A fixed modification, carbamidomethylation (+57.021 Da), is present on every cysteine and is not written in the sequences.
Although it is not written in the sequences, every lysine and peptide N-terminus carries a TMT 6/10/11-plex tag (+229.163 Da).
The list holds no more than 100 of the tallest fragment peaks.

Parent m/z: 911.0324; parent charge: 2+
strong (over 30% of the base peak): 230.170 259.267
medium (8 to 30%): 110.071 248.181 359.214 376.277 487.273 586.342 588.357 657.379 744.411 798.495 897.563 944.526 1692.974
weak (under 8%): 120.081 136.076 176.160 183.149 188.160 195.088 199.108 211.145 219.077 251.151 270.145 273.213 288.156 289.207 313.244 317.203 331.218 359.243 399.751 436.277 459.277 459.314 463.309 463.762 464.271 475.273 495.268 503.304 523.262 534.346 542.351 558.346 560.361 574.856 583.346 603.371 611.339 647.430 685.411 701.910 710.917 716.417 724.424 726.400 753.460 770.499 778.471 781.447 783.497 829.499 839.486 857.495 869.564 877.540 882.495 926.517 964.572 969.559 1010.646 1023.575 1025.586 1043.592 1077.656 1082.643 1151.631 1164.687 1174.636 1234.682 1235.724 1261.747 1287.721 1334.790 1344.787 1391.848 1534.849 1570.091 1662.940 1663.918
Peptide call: EQVASLSVMIASK
Confidence in the match: 99%
PTMs: only the fixed ones | Calculated mass: 1820.0483 Da | Backbone bonds with an ion: 12 of 12 | From protein: ATP synthase subunit b (atpF, P37814) | Location: 132-144 | Protein's organism: Bacillus subtilis | Observed mass: 1820.050 Da | Stretches of unproven order: none
Peaks accounted for: 376.277 (y1) | 463.309 (y2) | 534.346 (y3) | 647.430 (y4) | 778.471 (y5) | 877.540 (y6) | 964.572 (y7) | 1077.656 (y8) | 1164.687 (y9) | 1235.724 (y10) | 1334.790 (y11) | 359.214 (b1) | 487.273 (b2) | 586.342 (b3) | 657.379 (b4) | 744.411 (b5) | 857.495 (b6) | 944.526 (b7) | 1043.592 (b8) | 1174.636 (b9) | 1287.721 (b10) | 726.400 (b5-H2O) | 839.486 (b6-H2O) | 926.517 (b7-H2O) | 1025.586 (b8-H2O) | 331.218 (a1) | 459.277 (a2) | 558.346 (a3) | 716.417 (a5) | 829.499 (a6) | 270.145 (int SLS-H2O) | 288.156 (int SLS) | 230.170 (whole tag)

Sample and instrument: Sample species: Bacillus subtilis PY79. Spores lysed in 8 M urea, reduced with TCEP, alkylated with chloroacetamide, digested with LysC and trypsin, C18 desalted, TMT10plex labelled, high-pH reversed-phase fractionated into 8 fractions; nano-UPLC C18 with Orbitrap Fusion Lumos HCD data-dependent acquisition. Sample conditions: strain: PY79; material: mature spores; extract: high pH reversed-phase peptide fraction; fraction: 6. Protease for the digest: trypsin.